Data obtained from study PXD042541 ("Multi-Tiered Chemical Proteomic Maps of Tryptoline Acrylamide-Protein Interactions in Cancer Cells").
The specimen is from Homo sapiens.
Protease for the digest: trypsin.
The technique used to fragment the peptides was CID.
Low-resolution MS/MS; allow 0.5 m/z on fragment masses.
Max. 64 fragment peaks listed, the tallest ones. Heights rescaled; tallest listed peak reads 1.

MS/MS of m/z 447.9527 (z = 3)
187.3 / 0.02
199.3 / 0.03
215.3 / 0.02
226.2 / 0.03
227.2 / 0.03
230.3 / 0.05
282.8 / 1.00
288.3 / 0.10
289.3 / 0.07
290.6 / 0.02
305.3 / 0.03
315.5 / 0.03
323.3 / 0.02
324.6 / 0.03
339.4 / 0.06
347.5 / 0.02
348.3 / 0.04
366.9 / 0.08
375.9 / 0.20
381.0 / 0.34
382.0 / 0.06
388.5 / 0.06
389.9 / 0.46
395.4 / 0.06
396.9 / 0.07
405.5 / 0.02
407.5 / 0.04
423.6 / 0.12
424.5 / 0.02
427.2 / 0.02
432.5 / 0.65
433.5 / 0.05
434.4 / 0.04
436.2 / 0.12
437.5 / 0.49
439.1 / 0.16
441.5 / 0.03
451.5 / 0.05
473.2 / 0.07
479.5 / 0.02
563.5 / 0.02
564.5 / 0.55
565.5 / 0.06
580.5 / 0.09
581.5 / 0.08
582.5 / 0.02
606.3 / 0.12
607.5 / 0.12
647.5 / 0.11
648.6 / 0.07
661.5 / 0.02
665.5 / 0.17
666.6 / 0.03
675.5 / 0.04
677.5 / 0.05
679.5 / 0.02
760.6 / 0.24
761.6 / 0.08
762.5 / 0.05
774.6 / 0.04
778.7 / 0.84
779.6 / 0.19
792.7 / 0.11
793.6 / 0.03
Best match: [TMTpro]-AMTGLIK[TMTpro]
Chance of being right: 0.40
Lower-ranked matches: [TMTpro]-GMTALLK[TMTpro] [0.10]; LDHVVTIIK[TMTpro] [0.05]
The fragments do not clearly separate these candidates.
Neutral mass: 1340.836 Da
Peak identities under the best match:
187.3 / 0.02 "none"
199.3 / 0.03 "none"
215.3 / 0.02 "none"
226.2 / 0.03 "none"
227.2 / 0.03 "none"
230.3 / 0.05 "none"
282.8 / 1.00 "y2²⁺"
288.3 / 0.10 "none"
289.3 / 0.07 "none"
290.6 / 0.02 "none"
305.3 / 0.03 "none"
315.5 / 0.03 "none"
323.3 / 0.02 "none"
324.6 / 0.03 "none"
339.4 / 0.06 "none"
347.5 / 0.02 "none"
348.3 / 0.04 "none"
366.9 / 0.08 "none"
375.9 / 0.20 "none"
381.0 / 0.34 "b5-H2O²⁺"
382.0 / 0.06 "none"
388.5 / 0.06 "none"
389.9 / 0.46 "b5²⁺"
395.4 / 0.06 "none"
396.9 / 0.07 "none"
405.5 / 0.02 "none"
407.5 / 0.04 "none"
423.6 / 0.12 "none"
424.5 / 0.02 "none"
427.2 / 0.02 "none"
432.5 / 0.65 "none"
433.5 / 0.05 "none"
434.4 / 0.04 "none"
436.2 / 0.12 "none"
437.5 / 0.49 "b6-H2O²⁺"
439.1 / 0.16 "none"
441.5 / 0.03 "none"
451.5 / 0.05 "y1"
473.2 / 0.07 "none"
479.5 / 0.02 "a2"
563.5 / 0.02 "none"
564.5 / 0.55 "y2"
565.5 / 0.06 "y2 M+1"
580.5 / 0.09 "a3"
581.5 / 0.08 "none"
582.5 / 0.02 "none"
606.3 / 0.12 "none"
607.5 / 0.12 "none"
647.5 / 0.11 "b4-H2O"
648.6 / 0.07 "none"
661.5 / 0.02 "none"
665.5 / 0.17 "b4"
666.6 / 0.03 "b4 M+1"
675.5 / 0.04 "none"
677.5 / 0.05 "y3"
679.5 / 0.02 "none"
760.6 / 0.24 "b5-H2O"
761.6 / 0.08 "b5-H2O M+1"
762.5 / 0.05 "none"
774.6 / 0.04 "none"
778.7 / 0.84 "b5"
779.6 / 0.19 "b5 M+1"
792.7 / 0.11 "none"
793.6 / 0.03 "none"